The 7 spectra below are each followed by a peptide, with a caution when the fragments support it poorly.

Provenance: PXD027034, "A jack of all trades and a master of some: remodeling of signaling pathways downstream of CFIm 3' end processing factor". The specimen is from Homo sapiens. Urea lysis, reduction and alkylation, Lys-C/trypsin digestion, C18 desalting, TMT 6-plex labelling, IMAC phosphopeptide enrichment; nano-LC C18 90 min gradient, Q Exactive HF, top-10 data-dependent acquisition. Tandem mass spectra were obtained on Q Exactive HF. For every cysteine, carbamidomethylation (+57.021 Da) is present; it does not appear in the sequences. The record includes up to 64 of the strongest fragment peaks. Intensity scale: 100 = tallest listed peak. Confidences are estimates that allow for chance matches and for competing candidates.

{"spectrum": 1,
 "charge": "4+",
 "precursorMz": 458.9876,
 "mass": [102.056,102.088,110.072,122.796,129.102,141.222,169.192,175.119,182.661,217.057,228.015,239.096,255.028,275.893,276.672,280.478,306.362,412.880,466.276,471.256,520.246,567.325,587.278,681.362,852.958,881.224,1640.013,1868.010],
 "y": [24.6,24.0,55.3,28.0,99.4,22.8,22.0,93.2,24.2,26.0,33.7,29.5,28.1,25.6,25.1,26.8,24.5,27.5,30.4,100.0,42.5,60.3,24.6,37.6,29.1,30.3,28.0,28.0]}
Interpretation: unassigned

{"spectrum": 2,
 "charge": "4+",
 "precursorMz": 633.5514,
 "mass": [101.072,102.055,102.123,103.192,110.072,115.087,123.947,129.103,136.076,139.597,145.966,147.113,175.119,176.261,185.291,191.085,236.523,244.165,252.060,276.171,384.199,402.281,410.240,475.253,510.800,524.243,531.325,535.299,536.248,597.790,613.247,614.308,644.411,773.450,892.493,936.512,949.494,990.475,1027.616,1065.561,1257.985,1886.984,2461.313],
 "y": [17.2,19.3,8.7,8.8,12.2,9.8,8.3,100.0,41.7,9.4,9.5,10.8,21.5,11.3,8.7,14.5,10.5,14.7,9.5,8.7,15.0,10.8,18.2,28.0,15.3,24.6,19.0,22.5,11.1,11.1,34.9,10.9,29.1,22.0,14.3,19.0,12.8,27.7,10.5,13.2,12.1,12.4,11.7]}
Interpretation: unknown

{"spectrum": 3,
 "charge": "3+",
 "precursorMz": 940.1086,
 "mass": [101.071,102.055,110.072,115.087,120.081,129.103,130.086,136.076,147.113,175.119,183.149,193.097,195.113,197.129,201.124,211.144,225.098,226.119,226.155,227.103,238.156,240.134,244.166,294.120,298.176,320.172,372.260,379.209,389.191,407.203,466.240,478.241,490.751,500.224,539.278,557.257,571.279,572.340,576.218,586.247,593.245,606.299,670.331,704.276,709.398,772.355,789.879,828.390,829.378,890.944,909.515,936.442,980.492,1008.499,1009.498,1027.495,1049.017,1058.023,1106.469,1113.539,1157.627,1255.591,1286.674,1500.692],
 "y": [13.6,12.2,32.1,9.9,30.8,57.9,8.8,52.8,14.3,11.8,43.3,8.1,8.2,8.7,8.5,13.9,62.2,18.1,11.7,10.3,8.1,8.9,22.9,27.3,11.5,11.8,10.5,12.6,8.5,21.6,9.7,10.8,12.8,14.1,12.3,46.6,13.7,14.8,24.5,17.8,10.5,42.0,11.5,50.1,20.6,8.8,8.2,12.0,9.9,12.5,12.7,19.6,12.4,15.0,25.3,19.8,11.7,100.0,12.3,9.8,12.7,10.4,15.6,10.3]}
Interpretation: SHS(ph)LAQPPEFDSGVETFSIHAEKPK
Match probability: 0.95
Assignments: immonium Q at 101.071, immonium E at 102.055, immonium H at 110.072, immonium F at 120.081, y1-H2O at 129.103, y1-NH3 at 130.086, y1 at 147.113, int PP at 195.113, int SI at 201.124, b2 at 225.098, int QP at 226.119, y2-H2O at 226.155, int PE at 227.103, y2 at 244.166, b3-H3PO4 at 294.120, y3 at 372.260, b4-H3PO4 at 407.203, int HAEK at 466.240, b5-H3PO4 at 478.241, y5 at 572.340, b5 at 576.218, int PPEFD at 586.247, b6-H3PO4 at 606.299, b6 at 704.276, y6 at 709.398, y8 at 909.515, y18 2+ at 1009.498, y19-H2O 2+ at 1049.017, y19 2+ at 1058.023, y20-NH3 2+ at 1113.539, y10 at 1157.627, y11 at 1286.674

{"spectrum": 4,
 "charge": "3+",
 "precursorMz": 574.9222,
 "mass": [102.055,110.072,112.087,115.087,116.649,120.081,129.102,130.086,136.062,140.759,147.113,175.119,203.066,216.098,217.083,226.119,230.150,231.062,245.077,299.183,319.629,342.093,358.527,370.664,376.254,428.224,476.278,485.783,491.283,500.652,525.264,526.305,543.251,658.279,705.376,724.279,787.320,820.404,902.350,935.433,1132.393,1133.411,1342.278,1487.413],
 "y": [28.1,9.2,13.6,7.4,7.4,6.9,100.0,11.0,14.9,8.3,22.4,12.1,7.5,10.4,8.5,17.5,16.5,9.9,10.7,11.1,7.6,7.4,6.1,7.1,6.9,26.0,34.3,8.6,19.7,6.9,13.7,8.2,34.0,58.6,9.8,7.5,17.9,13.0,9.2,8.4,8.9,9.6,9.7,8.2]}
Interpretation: no peptide assigned

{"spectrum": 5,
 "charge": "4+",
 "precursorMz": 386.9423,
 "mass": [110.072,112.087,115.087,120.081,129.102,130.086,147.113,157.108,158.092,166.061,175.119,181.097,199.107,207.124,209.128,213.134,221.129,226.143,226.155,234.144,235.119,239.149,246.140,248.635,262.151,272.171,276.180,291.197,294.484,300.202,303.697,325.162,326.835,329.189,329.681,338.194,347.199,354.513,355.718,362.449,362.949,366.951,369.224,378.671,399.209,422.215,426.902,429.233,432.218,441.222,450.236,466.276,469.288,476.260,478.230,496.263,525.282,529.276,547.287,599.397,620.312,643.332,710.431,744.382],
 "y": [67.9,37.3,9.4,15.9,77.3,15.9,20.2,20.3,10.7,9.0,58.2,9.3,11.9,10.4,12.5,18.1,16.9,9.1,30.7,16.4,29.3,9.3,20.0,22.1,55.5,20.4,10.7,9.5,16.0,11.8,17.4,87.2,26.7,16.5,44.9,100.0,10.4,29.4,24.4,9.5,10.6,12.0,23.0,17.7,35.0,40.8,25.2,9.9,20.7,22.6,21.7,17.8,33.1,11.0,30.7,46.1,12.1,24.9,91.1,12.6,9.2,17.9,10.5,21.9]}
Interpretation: RTKT(ph)PHTFPHSR
Match probability: 0.75
Runners-up: RT(ph)KTPHTFPHSR, probability 0.20
The fragments leave the site open.
Assignments (first sequence): immonium H at 110.072, immonium R-NH3 at 112.087, immonium F at 120.081, y1-H2O at 157.108, y1-NH3 at 158.092, y1 at 175.119, y4 2+ at 248.635, y2 at 262.151, y7 3+ at 294.484, y8 3+ at 326.835, precursor-H3PO4 4+ at 362.449, b3-NH3 at 369.224, y3 at 399.209, y7-H2O 2+ at 432.218, y7 2+ at 441.222, b4-H3PO4 at 469.288, b8-H3PO4 2+ at 476.260, y4 at 496.263, y5 at 643.332, y6 at 744.382

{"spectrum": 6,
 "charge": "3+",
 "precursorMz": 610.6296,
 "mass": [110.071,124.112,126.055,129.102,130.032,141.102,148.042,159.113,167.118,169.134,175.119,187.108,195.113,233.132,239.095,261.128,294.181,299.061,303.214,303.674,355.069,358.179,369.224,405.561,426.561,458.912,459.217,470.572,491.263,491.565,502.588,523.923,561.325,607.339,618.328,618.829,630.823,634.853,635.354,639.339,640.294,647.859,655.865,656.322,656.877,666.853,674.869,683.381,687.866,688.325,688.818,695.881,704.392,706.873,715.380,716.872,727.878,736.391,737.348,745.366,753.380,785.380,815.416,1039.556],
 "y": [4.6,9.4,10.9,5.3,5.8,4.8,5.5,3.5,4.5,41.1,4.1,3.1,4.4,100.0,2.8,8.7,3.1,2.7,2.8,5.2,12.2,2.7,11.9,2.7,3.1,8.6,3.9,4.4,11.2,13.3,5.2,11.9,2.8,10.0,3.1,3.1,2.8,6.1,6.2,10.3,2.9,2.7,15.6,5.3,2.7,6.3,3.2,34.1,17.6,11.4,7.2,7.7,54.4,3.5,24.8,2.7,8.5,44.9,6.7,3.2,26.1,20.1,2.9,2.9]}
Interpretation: not identified

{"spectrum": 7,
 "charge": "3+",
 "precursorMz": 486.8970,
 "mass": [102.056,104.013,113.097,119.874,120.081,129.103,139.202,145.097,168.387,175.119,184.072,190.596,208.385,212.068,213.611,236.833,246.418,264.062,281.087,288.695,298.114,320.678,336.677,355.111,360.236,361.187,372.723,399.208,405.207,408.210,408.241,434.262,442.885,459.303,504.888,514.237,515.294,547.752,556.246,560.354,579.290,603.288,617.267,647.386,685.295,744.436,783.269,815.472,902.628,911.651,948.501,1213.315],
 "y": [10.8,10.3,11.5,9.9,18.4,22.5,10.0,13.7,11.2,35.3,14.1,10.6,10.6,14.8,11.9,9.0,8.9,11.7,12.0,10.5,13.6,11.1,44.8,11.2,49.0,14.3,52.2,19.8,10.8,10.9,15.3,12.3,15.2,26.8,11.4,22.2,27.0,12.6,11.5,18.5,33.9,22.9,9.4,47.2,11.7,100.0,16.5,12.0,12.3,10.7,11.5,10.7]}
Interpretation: NNS(ph)FTAPSTVGKR
Match probability: 0.90
Runners-up: NNSFT(ph)APSTVGKR, probability 0.10
The fragments leave the site open.
Assignments (first sequence): immonium F at 120.081, y1 at 175.119, b2-NH3 at 212.068, b3-H3PO4 at 298.114, y3 at 360.236, y7 2+ at 372.723, y8 2+ at 408.241, y4 at 459.303, y5 at 560.354, b6-H3PO4 at 617.267, y6 at 647.386, y7 at 744.436, y8 at 815.472